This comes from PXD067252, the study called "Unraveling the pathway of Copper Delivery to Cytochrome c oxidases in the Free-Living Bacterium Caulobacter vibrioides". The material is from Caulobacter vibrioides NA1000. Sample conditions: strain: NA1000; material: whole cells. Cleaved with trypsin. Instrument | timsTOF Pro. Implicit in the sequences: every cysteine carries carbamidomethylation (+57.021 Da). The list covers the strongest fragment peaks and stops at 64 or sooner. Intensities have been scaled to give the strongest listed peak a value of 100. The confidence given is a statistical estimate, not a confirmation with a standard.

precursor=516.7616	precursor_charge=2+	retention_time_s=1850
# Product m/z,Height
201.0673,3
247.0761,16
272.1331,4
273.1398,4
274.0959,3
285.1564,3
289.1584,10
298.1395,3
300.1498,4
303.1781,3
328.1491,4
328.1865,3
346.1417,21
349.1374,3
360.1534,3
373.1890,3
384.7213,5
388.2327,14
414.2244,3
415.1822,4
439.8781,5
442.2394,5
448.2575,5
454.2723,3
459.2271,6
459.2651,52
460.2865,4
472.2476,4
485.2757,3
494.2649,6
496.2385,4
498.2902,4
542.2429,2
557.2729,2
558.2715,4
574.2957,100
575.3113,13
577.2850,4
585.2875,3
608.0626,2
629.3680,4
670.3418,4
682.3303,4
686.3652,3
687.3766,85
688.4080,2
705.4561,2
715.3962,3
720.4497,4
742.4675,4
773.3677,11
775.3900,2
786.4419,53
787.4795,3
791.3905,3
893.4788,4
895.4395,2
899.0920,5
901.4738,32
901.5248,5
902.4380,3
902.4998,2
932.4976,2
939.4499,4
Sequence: MDVIDAVNR
How sure: 0.99
Alternatives: none in contention
Monoisotopic mass: 1031.5070 Da
Matched intensity: 70%
Bonds covered: 7 of 8
From protein: FMN-binding nitroreductase family enzyme (CCNA_00327, A0A0H3C5M4)
Location: 1-9
Protein's organism: Caulobacter vibrioides
Precursor neutral mass: 1031.509 Da
Order not shown by the fragments: N8-R9
Fragment matches: 289.1584: y2 +NR, 388.2327: y3 +V, 459.2651: y4 +A, 574.2957: y5 +D, 687.3766: y6 +I, 786.4419: y7 +V, 901.4738: y8 +D, 247.0761: b2 +MD, 346.1417: b3 +V, 459.2271: b4 +I, 272.1331: y2-NH3, 442.2394: y4-NH3, 557.2729: y5-NH3, 670.3418: y6-NH3, 384.7213: y7-H2O 2+, 285.1564: int(AVN), 328.1865: int(DVI)